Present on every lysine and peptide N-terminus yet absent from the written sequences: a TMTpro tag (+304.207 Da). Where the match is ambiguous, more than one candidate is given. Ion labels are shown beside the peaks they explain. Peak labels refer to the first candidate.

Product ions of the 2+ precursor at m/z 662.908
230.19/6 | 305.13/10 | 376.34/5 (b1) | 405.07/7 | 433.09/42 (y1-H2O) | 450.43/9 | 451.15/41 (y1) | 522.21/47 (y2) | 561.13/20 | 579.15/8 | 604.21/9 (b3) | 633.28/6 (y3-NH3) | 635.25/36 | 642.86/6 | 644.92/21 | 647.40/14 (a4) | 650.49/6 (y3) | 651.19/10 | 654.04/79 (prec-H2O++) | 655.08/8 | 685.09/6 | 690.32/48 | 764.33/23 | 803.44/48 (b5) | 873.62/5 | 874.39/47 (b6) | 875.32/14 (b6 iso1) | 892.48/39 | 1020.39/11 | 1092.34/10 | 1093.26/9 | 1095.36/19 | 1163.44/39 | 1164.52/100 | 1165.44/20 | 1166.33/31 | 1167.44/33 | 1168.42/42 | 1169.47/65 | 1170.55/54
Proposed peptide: AEVAQAK (high)
Chemical formula: C46[13C]14H103N11[15N]4O17 | Explained intensity: 34% | From protein: Activator of basal transcription 1 (ABT1, Q9ULW3)

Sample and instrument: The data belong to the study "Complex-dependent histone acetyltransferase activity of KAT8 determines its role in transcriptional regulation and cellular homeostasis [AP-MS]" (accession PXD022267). The origin of the sample is Homo sapiens. Sample conditions: strain: THP-1; material: cells, anti-FLAG immunoprecipitate; treatment: anti-FLAG pull-down; mixed bait: parental, FLAG-KANSL2, FLAG-KANSL3, FLAG-KAT8. Digestion: trypsin. How were the spectra acquired? On Orbitrap Fusion Lumos, using CID. MS2 resolution: low (0.5 m/z tolerance).